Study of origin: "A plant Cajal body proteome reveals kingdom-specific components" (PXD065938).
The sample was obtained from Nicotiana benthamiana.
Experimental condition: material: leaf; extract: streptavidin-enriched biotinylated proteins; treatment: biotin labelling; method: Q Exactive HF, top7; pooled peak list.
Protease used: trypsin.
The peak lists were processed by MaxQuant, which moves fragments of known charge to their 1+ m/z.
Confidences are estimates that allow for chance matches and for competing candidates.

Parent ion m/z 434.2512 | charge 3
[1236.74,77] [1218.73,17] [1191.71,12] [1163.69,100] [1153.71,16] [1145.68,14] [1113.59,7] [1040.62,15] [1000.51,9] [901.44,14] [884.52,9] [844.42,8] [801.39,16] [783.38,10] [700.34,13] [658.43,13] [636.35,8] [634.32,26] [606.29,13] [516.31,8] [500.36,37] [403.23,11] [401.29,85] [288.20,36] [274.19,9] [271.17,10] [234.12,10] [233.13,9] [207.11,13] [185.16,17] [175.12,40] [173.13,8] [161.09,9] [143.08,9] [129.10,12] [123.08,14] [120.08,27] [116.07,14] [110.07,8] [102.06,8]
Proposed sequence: M[+15.9949]LRPEGTVIIR 99%
Mods: oxidation on M1; Elemental formula: C56H101N17O16S; Monoisotopic mass: 1299.7333 Da; Bond coverage: 9 of 10; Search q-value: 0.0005; Precursor neutral mass: 1299.732 Da; Residues the ladder does not order: P4-E5
Labelled peaks: y1 175.12, y2 288.20, y3 401.29, y4 500.36, y6 658.43, y8 884.52, y9 1040.62, y10 1153.71, b6 700.34, b7 801.39, y2-NH3 271.17, b6-CH4SO 636.35, b7-H2O 783.38, a2 233.13, E immonium 102.06